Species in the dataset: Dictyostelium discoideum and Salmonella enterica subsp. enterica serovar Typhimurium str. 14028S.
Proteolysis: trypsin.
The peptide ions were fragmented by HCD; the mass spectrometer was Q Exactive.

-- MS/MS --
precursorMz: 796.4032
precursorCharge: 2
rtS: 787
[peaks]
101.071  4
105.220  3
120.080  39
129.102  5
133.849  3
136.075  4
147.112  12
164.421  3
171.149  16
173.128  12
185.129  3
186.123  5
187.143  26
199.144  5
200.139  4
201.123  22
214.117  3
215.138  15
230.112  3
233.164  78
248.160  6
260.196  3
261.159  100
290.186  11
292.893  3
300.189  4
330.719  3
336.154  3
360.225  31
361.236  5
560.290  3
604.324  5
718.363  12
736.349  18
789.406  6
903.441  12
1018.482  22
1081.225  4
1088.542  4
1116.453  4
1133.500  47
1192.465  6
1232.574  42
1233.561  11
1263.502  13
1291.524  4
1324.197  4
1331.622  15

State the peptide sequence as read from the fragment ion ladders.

Taking the precursor at m/z 796.4032 with its charge of 2+, we get a neutral mass of 1590.792 Da.

y ladder (C-terminus first), start = water + proton (19.018):
y1 147.112: +128.094 = K
y2 248.160: +101.048 = T
y3 361.236: +113.076 = L/I
y5 604.324: +243.088 = a mass that would fit D + Q, or E + N, or G + W
y6 718.363: +114.039 = N
y7 789.406: +71.043 = A
y8 903.441: +114.035 = N
y9 1018.482: +115.041 = D
y10 1133.500: +115.018 = D
y11 1232.574: +99.074 = V
What is left from the last y ion to MH+: 359.23 = an unread stretch

b-ion series, N-terminus onward, starting at 1.007 (a proton):
b2 261.159: +260.152 = a mass that would fit F + L/I
b3 360.225: +99.066 = V

Reading, N- to C-terminus: {260.152}VVDDNAN{243.088}LTK (unresolved stretches are given as masses). Mass does not tell L from I, so L stands for either.

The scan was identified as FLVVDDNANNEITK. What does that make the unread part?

260.152 Da is FL, whose residues add up to 260.152.
243.088 Da is NE, whose residues add up to 243.086.
The peptide's calculated mass is 1590.789 Da.

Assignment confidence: very high, 99%
Fragment ions:
- immonium F, 120.080
- y1-H2O, 129.102
- y1, 147.112
- internal VV-CO, 171.149
- internal IT-CO, 187.143
- internal VV, 199.144
- internal IT, 215.138
- a2, 233.164
- y2, 248.160
- b2, 261.159
- b3, 360.225
- y3, 361.236
- y5, 604.324
- y6, 718.363
- y7, 789.406
- y8, 903.441
- y9, 1018.482
- y10-NH3, 1116.453
- y10, 1133.500
- y11, 1232.574
- y12, 1331.622